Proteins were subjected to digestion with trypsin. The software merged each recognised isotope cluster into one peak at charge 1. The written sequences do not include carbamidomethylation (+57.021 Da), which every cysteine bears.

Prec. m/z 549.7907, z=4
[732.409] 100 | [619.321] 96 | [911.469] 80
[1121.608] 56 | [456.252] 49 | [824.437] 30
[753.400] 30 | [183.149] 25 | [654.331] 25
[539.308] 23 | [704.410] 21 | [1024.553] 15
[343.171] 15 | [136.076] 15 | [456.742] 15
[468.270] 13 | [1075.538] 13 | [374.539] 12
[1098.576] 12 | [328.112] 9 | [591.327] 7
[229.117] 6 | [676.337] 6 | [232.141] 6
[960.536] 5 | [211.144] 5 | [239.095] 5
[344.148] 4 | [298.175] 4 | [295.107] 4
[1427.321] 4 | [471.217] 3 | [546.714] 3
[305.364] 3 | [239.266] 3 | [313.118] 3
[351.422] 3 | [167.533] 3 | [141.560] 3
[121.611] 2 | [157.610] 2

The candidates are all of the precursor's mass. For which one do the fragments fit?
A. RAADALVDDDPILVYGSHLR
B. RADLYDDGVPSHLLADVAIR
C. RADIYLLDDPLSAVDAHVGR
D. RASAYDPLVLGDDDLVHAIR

The peptide is RADIYLLDDPLSAVDAHVGR (C).

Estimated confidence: almost certain
Annotated peaks:
  136.076 imm. Y
  183.149 int(PL-CO)
  211.144 int(PL)
  229.117 int(DI)
  232.141 y2
  298.175 int(PLS)
  328.112 int(DDP)
  343.171 b3
  344.148 int(LDD)
  374.539 y11^3
  456.252 b4
  468.270 y4
  539.308 y5
  591.327 a5
  619.321 b5
  654.331 y6
  676.337 y13^2
  704.410 a6
  732.409 b6
  753.400 y7
  824.437 y8
  911.469 y9
  1024.553 y10
  1075.538 b9
  1098.576 precursor^2
  1121.608 y11